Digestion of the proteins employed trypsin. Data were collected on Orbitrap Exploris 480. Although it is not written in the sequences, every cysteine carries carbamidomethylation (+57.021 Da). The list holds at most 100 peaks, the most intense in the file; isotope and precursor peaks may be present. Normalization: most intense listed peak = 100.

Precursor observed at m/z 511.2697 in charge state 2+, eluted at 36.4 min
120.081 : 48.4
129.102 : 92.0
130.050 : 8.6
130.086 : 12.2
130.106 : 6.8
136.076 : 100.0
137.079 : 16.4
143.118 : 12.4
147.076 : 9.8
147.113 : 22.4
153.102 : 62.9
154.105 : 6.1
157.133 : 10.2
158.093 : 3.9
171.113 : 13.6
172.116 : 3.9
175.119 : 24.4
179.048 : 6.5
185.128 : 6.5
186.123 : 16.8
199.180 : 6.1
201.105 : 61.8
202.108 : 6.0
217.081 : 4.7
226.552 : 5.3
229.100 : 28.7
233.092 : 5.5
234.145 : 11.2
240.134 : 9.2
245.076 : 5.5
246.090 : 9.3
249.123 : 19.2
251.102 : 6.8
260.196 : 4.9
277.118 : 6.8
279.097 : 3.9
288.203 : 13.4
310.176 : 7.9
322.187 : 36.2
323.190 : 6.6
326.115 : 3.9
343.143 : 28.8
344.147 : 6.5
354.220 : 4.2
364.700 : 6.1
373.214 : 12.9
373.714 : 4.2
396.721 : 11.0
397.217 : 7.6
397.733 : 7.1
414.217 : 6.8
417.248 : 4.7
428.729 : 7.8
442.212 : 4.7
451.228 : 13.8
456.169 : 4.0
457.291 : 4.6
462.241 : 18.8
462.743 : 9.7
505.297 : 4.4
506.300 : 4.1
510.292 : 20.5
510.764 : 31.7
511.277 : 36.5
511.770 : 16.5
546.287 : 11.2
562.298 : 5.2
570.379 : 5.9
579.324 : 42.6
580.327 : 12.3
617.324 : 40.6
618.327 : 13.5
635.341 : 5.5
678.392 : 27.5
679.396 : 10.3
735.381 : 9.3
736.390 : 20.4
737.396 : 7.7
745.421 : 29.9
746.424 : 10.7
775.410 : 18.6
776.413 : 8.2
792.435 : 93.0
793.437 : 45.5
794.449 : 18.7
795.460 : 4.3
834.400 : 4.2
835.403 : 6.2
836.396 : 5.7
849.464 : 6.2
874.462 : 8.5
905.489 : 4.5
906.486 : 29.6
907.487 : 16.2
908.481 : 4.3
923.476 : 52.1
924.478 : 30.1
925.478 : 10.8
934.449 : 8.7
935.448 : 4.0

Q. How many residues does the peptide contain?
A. Peptide length = 8 residues.

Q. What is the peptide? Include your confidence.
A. FEKAEEIR, probability 0.99

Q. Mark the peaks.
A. {"120.081": "immonium F", "158.093": "y1-NH3+", "175.119": "y1+", "249.123": "a2+", "277.118": "b2+", "288.203": "y2+", "364.700": "y6-NH3++", "373.214": "y6++", "373.714": "y6++ M+1", "417.248": "y3+", "428.729": "y7-H2O++", "546.287": "y4+", "617.324": "y5+", "618.327": "y5+ M+1", "745.421": "y6+", "746.424": "y6+ M+1", "874.462": "y7+"}

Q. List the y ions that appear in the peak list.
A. y1, y2, y3, y4, y5, y6 and y7.

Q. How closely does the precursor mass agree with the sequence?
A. Theoretical m/z = 511.2693, thus error = +0.8 ppm.